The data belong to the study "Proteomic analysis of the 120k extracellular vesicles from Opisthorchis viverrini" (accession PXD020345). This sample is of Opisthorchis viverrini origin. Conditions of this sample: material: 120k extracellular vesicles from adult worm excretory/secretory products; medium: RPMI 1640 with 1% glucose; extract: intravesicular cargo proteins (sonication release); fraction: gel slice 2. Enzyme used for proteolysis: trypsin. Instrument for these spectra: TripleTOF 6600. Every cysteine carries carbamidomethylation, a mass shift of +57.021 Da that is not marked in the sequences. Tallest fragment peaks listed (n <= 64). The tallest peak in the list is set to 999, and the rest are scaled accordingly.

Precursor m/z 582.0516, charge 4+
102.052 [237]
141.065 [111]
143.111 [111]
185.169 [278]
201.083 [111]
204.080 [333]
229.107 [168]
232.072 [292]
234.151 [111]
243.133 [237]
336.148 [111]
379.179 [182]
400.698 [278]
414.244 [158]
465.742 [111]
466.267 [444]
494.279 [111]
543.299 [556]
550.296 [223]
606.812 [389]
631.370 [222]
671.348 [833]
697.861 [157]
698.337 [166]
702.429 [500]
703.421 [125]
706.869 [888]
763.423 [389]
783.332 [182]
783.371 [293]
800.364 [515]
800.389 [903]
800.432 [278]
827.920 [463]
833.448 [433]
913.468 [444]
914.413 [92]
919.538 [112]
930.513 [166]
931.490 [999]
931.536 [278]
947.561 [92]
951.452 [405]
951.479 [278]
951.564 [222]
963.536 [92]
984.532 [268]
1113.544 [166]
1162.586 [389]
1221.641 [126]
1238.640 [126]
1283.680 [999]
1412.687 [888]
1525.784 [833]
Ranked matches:
1. RLSGEQELEALDNLRPEAER | 90%
Modified residues: none; Explained intensity: 55%; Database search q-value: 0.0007; Measured neutral mass: 2324.177 Da; Order not fixed by the main ion series: R1-G4, N13-R20
Fragment assignments:
immonium E 102.05
int EA 201.08
int EL 243.13
b7(2+) 400.70
b4 414.24
b5 543.30
y9(2+) 550.30
y10(2+) 606.81
b6 671.35
y12-H2O(2+) 697.86
y12-NH3(2+) 698.34
y12(2+) 706.87
y13(2+) 763.42
b7-NH3 783.37
b7 800.39
y14(2+) 827.92
b8 913.47
y8 984.53
b10 1113.54
y11 1283.68
y12 1412.69
y13 1525.78